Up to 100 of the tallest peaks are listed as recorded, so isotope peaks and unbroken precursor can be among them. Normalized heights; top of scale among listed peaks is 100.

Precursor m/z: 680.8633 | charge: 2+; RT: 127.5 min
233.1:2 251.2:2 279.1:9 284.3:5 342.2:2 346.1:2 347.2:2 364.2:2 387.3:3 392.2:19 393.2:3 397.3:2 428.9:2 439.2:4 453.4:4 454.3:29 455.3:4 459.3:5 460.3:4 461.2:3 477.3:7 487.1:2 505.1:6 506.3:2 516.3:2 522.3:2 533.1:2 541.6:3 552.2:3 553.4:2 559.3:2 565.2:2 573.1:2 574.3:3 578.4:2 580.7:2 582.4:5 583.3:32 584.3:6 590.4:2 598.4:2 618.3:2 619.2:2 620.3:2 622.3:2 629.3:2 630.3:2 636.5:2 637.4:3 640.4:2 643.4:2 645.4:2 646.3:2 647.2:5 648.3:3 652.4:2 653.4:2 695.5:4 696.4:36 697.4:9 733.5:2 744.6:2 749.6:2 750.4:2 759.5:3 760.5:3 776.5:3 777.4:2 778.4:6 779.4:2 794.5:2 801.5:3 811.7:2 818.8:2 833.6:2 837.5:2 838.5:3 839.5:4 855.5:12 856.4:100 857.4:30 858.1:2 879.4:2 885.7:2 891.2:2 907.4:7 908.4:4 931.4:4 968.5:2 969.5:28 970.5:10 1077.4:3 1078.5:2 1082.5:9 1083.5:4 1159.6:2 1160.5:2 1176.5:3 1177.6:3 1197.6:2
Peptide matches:
1. YDLLC[Carbamidomethyl]LEGLVR[Label:13C(6)15N(4)]: 99%
Modifications: carbamidomethylation on C5 and a heavy SILAC label on R11
Molecular formula: C54[13C]6H99N11[15N]4O18S
Monoisotopic mass: 1359.7096 Da
Error: +1.8 ppm
Matched intensity: 69%
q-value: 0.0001
Fragment assignments:
y2: 284.3
y3: 397.3
y4: 454.3
y5: 583.3
y6: 696.4
y7: 856.4
y8: 969.5
y9: 1082.5
y10: 1197.6
b2: 279.1
b3: 392.2
b6: 778.4
b7: 907.4
b9: 1077.4
b10: 1176.5
y7-H2O: 838.5
y7-NH3: 839.5
b5-H2O: 647.2
a3: 364.2
a4: 477.3
a6: 750.4
b3 iso1: 393.2
y4 iso1: 455.3
y5 iso1: 584.3
b5-H2O iso1: 648.3
y6 iso1: 697.4
b6 iso1: 779.4
y7 iso1: 857.4
b7 iso1: 908.4
y8 iso1: 970.5
b9 iso1: 1078.5
y9 iso1: 1083.5

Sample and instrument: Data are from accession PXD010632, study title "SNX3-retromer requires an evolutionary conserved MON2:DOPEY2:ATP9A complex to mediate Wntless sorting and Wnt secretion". Organism of origin: Homo sapiens. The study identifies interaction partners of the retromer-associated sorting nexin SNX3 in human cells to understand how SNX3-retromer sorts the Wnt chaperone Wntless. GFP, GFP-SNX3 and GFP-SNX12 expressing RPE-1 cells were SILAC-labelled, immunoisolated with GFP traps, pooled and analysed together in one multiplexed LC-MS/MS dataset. Sample details: strain: RPE-1; material: cell lysate; extract: GFP nanotrap immunoprecipitation; silac channels: GFP (light), GFP-SNX3 (medium), GFP-SNX12 (heavy). Digestion was done with trypsin. MS instrument: LTQ Orbitrap Velos | fragmentation: CID. MS2 resolution: low (0.5 m/z tolerance).